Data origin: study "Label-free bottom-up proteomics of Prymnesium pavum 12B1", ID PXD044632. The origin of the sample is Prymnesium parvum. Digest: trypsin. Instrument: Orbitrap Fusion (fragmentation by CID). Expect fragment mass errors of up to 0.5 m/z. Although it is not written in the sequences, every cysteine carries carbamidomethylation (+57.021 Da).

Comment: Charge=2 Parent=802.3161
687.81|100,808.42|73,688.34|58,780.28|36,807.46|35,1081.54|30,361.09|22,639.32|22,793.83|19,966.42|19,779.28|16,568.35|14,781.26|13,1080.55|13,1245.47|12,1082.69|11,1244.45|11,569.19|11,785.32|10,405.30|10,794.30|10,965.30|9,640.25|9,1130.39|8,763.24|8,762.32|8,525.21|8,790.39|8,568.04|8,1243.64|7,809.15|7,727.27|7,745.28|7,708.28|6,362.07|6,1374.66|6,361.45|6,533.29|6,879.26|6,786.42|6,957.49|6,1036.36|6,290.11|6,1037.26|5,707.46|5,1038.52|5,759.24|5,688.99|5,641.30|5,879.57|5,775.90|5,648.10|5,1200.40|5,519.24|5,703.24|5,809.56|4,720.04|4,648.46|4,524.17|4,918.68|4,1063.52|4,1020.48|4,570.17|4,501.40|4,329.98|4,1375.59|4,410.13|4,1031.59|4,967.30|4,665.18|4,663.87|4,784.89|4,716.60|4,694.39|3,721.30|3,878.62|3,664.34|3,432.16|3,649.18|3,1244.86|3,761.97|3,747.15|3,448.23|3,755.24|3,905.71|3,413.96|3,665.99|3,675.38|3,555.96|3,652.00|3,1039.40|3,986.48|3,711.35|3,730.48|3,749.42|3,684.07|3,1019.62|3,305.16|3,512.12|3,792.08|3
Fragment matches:
  405.30 y3
  568.35 y4
  807.46 y7
  1080.55 y10
  1243.64 y11
  1374.66 y12
  687.81 y12 2+
  361.09 b3
  524.17 b4
  965.30 b9
  790.39 y7-NH3
  1063.52 y10-NH3
  708.28 b6-H2O
  779.28 b7-H2O
  780.28 b7-NH3
  639.32 b5 or y5
  781.26 b7-NH3 isotope
  1375.59 y12 isotope
Interpretation: NDMYDSAPAAYDDR (high, 99%)
Precursor error: -5.0 ppm; Share of listed intensity explained: 36%; Backbone bonds with an ion: 7 of 13; Organism: Prymnesium parvum